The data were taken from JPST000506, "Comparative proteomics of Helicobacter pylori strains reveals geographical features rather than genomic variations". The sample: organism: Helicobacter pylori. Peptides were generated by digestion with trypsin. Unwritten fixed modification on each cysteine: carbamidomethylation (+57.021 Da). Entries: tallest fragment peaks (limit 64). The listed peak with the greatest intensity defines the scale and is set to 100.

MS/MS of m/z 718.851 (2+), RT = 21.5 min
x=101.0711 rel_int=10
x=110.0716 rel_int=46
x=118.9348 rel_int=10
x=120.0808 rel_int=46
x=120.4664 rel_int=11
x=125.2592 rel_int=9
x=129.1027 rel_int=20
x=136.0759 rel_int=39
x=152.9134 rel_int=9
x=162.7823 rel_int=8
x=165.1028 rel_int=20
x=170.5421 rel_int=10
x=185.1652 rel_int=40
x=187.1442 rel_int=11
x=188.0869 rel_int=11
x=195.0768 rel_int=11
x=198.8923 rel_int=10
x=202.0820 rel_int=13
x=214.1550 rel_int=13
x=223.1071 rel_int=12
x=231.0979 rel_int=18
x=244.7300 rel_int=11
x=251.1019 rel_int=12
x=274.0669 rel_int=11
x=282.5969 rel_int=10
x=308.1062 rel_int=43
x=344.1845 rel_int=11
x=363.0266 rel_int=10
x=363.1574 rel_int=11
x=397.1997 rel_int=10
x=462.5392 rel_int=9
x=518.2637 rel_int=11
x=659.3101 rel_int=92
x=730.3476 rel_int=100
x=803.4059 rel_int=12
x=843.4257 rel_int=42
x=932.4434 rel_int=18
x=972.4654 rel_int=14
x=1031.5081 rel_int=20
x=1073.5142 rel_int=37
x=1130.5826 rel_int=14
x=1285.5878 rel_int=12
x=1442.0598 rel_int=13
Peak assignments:
659.3101	y6
730.3476	y7 +A
843.4257	y8 +I
972.4654	y9 +E
1073.5142	y10 +T
251.1019	b2 +YS
223.1071	a2
136.0759	immonium Y
ID: YSITEIAPTNRGD
Confidence: fairly high, 90%
PTMs: none | Chemical formula: C61H97N17O23 | Theoretical neutral mass: 1435.6943 Da | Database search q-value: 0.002 | Measured neutral mass: 1435.687 Da